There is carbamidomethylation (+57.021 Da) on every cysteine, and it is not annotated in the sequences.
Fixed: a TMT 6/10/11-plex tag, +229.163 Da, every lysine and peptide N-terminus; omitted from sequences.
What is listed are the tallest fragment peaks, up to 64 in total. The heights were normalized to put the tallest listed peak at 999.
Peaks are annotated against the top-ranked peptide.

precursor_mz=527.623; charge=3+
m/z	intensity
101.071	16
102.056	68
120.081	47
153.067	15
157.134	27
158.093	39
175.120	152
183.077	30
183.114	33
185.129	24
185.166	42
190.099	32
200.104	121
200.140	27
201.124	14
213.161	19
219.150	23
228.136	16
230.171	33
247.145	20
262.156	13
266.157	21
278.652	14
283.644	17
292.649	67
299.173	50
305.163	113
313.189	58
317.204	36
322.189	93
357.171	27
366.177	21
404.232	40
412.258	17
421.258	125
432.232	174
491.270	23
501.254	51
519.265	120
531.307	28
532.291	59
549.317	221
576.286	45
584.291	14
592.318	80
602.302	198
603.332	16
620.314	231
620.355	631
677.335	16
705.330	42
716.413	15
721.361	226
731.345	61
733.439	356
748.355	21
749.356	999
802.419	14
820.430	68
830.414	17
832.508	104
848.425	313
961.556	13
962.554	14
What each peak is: 175.120 y1 +R | 322.189 y2 +F | 421.258 y3 +V | 549.317 y4 +Q | 620.355 y5 +A | 733.439 y6 +I | 832.508 y7 +V | 961.556 y8 +E | 317.204 b1 +S | 432.232 b2 +D | 519.265 b3 +S | 620.314 b4 +T | 749.356 b5 +E | 848.425 b6 +V | 158.093 y1-NH3 | 305.163 y2-NH3 | 531.307 y4-H2O | 532.291 y4-NH3 | 603.332 y5-NH3 | 716.413 y6-NH3 | 501.254 b3-H2O | 602.302 b4-H2O | 731.345 b5-H2O | 830.414 b6-H2O | 491.270 a3 | 592.318 a4 | 721.361 a5 | 820.430 a6 | 157.134 IA-CO internal | 185.129 IA internal | 185.166 VI-CO internal | 200.104 AQ internal | 200.140 QV-CO internal | 213.161 VI internal | 219.150 VF-CO internal | 228.136 QV internal | 247.145 VF internal | 299.173 AQV internal | 313.189 IAQ internal | 412.258 VIAQ internal | 101.071 Q immonium | 102.056 E immonium | 120.081 F immonium | 230.171 intact tag | 962.554 y8 isotope
ID: SDSTEVIAQVFR - 99%
Modified residues: only the fixed ones; Formula: C66[13C]4H114N17[15N]O23; Monoisotopic mass: 1579.8409 Da; Share of listed intensity explained: 91%; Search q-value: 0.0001; Protein's organism: Desulfitobacterium hafniense

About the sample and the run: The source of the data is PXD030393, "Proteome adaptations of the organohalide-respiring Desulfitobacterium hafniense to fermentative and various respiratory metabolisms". The sample comes from Desulfitobacterium hafniense DCB-2. Experimental condition: strain: DCB-2; material: cells; extract: OFF-Gel peptide fraction; fraction: 01. The protease used was trypsin. Fragmentation was carried out by HCD, with Orbitrap Fusion Lumos as the instrument.